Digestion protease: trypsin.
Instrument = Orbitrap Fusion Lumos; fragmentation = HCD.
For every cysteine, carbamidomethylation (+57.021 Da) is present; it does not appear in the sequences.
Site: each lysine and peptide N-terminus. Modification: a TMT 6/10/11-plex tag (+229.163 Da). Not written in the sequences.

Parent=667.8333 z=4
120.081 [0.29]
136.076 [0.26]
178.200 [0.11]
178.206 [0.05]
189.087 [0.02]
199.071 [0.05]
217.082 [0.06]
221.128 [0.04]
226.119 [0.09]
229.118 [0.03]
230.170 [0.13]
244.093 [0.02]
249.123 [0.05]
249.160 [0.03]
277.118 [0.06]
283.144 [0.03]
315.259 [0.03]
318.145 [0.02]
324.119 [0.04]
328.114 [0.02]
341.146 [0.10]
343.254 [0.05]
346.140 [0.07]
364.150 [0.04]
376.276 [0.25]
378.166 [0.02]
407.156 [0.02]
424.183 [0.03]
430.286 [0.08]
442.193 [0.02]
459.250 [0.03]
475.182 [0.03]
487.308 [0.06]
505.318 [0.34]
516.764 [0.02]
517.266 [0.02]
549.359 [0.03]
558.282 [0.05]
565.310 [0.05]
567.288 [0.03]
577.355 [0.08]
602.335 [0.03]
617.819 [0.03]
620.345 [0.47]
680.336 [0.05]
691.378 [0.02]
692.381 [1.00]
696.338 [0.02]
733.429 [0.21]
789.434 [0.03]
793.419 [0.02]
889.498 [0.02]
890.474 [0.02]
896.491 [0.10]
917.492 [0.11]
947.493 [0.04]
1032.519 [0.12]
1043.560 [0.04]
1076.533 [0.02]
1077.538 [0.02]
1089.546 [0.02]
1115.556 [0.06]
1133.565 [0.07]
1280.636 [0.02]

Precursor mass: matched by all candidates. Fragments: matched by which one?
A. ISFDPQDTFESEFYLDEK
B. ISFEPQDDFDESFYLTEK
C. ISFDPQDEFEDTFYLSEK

Best fit: A
Count the b and y ions that match: 15 for A, 5 for B and 9 for C.

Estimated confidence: 0.99
Ion assignments:
ion	m/z
immonium F	120.08
immonium Y	136.08
int DT-CO	189.09
int DT-H2O	199.07
int DT	217.08
int TF-CO	221.13
int PQ	226.12
int LD	229.12
intact tag	230.17
int QD	244.09
int TF	249.12
int FE	277.12
a1	315.26
int DPQ	341.15
b1	343.25
int DTF-H2O	346.14
int DTF	364.15
y1	376.28
int TFE	378.17
b2	430.29
int PQDT	442.19
y2-H2O	487.31
y2	505.32
a3	549.36
b3	577.36
y3-H2O	602.34
y3	620.35
b4	692.38
y4	733.43
b5	789.43
a6	889.50
y5	896.49
b6	917.49
b7	1032.52
y6	1043.56
b8-H2O	1115.56
b8	1133.57
b9	1280.64